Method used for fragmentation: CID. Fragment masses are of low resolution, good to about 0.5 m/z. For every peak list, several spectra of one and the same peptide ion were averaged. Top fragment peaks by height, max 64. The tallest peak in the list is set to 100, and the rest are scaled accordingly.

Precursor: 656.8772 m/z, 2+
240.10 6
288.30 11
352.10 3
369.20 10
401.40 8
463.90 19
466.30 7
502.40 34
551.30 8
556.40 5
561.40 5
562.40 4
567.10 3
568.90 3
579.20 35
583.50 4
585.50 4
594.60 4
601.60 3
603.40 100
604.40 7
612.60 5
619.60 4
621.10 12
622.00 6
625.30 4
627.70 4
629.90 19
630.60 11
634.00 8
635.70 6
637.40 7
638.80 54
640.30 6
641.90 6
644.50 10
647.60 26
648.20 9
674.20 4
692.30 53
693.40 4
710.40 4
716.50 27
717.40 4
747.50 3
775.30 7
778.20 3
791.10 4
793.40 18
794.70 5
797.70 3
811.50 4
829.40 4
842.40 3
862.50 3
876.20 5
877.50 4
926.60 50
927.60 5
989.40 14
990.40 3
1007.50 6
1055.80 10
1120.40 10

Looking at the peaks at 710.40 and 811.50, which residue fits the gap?
Gap of 101.10 observed, consistent with residue mass 101.05 for threonine (T).

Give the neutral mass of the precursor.
A neutral mass of 1311.740 Da follows from (m/z − 1.00728) × 2.

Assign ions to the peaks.
288.30 y2, 401.40 y3, 502.40 y4, 603.40 y5, 716.50 y6, 926.60 y8, 463.90 y8^2, 1055.80 y9, 710.40 b6, 811.50 b7, 585.50 y5-H2O, 240.10 b2-H2O, 369.20 b3-H2O, 466.30 b4-H2O, 793.40 b7-H2O, 1007.50 b9-H2O, 648.20 prec-H2O^2, 604.40 y5+i, 717.40 y6+i, 927.60 y8+i

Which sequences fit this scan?
EQEPLLTTLLR [high, 99%]